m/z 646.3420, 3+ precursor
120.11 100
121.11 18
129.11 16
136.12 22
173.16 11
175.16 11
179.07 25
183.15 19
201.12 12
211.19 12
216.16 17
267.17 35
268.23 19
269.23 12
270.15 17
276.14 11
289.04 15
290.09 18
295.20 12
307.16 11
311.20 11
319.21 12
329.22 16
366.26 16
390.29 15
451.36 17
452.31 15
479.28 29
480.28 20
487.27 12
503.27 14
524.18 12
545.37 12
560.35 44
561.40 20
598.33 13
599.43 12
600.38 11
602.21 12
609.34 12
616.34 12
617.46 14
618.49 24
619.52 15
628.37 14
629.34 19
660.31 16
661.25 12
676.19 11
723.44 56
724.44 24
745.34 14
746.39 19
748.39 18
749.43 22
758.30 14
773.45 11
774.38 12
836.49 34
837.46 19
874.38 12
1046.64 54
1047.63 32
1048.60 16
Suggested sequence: NTIASEFQPLLYGLAGSR [99%]
PTMs: none; Chemical formula: C87H137N23O27; Backbone bonds with an ion: 12 of 17; Species: Exaiptasia diaphana; Neutral mass: 1936.004 Da
Assignments:
120.11: imm F
136.12: imm Y
175.16: y1
216.16: b2
311.20: b3-H2O
319.21: y3
329.22: b3
390.29: y4
487.27: b5
503.27: y5
524.18: y10++
560.35: y6
561.40: y6 isotope
598.33: b6-H2O
616.34: b6
723.44: y7
724.44: y7 isotope
745.34: b7-H2O
746.39: b7-NH3
774.38: b14++
836.49: y8
837.46: y8 isotope
874.38: b8-NH3
1046.64: y10
1047.63: y10 isotope

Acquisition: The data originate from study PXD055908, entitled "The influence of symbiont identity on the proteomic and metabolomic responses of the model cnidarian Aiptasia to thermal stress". Organism: Exaiptasia diaphana. The sample: material: host tissue fraction (symbionts removed). Protein cleavage by trypsin. Fragment spectra were generated by HCD and measured on Orbitrap Fusion Lumos. Expect fragment mass errors of up to 0.5 m/z.